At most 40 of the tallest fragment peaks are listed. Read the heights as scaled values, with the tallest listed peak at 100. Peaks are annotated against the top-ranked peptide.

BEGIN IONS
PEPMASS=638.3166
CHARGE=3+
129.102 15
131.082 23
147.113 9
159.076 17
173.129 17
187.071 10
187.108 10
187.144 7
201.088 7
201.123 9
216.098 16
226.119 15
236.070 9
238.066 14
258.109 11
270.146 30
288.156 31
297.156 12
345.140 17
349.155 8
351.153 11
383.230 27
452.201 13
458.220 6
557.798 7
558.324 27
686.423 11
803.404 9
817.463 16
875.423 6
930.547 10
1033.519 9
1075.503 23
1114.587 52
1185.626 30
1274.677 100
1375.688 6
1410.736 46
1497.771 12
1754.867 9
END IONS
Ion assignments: 131.082 a2, 159.076 b2, 216.098 b3, 258.109 AGE internal, 270.146 APT internal, 297.156 PQA internal, 345.140 b4, 383.230 APTI internal, 557.798 y9 2+, 803.404 y6, 1114.587 y9, 1185.626 y10, 1410.736 y12, 1497.771 y13, 1754.867 y16
Ranking:
- SAGEASPQAPTINEQEKR (prob. 90%)
Modified residues: none
Elemental formula: C78H129N25O31
Share of listed intensity explained: 44%
Bonds covered: 8 of 17
Residues the ladder does not order: S1-A2, P7-Q8, P10-I12, N13-R18

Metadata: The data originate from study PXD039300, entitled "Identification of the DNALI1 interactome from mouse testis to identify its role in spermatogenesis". Taxon: Mus musculus. Sample details: material: testis; genotype: wild type; treatment: anti-DNALI1 immunoprecipitation; extract: anti-DNALI1 immunoprecipitate; method: Orbitrap Fusion HCD DDA. The protease here was trypsin. Charge deconvolution was applied to those fragments whose charge was readable.